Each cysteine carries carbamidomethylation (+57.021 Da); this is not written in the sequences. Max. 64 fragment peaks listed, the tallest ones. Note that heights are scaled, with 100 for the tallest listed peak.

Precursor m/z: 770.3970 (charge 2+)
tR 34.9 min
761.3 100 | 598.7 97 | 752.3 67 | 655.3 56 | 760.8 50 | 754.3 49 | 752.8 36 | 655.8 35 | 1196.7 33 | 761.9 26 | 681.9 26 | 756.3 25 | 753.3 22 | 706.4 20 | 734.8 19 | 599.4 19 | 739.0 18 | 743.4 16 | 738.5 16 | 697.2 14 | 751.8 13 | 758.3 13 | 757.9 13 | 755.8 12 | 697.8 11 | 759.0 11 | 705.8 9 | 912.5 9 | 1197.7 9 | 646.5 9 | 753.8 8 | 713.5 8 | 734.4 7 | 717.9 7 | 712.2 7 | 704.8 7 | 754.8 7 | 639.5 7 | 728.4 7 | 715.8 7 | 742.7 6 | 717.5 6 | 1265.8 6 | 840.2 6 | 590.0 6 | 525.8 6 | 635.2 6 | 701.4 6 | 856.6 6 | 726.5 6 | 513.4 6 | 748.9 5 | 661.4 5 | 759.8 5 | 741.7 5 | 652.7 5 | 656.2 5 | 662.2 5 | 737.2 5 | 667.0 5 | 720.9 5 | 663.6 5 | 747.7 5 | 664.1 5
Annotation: y4 at 513.4, y10++ at 598.7, y11-H2O++ at 646.5, y11++ at 655.3, y6 at 743.4, p-H2O++ at 761.3, y7 at 856.6, b8 at 912.5, y10 at 1196.7, y10 13C at 1197.7, b11 at 1265.8
Assignment: MVLPDQIDDTHKK (0.99)
Calculated mass: 1538.7763 Da
Share of listed intensity explained: 33%
Cleavages seen: 7 of 12
Neutral mass: 1538.779 Da

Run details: The biological material was derived from Arabidopsis thaliana. Sample details: strain: Col-0; material: seedlings; time: 12 days growth; extract: Strep-Tactin affinity purification of TST-AGO1 complexes. The protease here was trypsin. The measurements used Orbitrap Fusion as the mass spectrometer and CID for fragmentation. Fragment tolerance: 0.5 m/z.